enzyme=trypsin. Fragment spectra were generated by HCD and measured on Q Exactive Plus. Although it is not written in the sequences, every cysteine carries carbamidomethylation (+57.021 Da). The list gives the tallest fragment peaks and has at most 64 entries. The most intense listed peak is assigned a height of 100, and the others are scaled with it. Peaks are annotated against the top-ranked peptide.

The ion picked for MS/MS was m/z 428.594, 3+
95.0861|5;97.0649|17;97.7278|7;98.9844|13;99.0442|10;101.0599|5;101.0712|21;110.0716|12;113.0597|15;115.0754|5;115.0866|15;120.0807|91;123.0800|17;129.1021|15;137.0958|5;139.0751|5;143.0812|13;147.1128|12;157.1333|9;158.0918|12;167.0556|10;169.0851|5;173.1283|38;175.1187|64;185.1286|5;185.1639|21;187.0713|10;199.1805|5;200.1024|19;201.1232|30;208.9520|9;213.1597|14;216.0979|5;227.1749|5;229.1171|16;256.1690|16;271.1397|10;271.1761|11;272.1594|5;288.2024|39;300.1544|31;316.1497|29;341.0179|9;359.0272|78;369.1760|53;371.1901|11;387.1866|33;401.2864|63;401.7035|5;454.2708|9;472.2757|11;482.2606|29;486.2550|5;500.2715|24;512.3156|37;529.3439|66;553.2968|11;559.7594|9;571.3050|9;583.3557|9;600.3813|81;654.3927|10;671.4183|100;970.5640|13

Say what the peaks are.
175.1187 [y1 +R]; 288.2024 [y2 +L]; 401.2864 [y3 +L]; 529.3439 [y4 +Q]; 600.3813 [y5 +A]; 671.4183 [y6 +A]; 970.5640 [y9 +DAI]; 201.1232 [b2 +LS]; 500.2715 [b5 +IDA]; 158.0918 [y1-17]; 271.1761 [y2-17]; 512.3156 [y4-17]; 583.3557 [y5-17]; 654.3927 [y6-17]; 482.2606 [b5-18]; 173.1283 [a2]; 472.2757 [a5]; 115.0866 [internal-AA-28]; 143.0812 [internal-AA]; 157.1333 [internal-AI-28]; 185.1286 [internal-AI]; 187.0713 [internal-DA]; 199.1805 [internal-LL-28]; 200.1024 [internal-AQ]; 227.1749 [internal-LL]; 229.1171 [internal-ID]; 271.1397 [internal-AAQ]; 300.1544 [internal-IDA]; 316.1497 [internal-SID]; 371.1901 [internal-DAIA]; 387.1866 [internal-SIDA]; 101.0712 [imm. Q]

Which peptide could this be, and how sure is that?
LSIDAIAAQLLR
Estimated confidence: secure
Also possible: none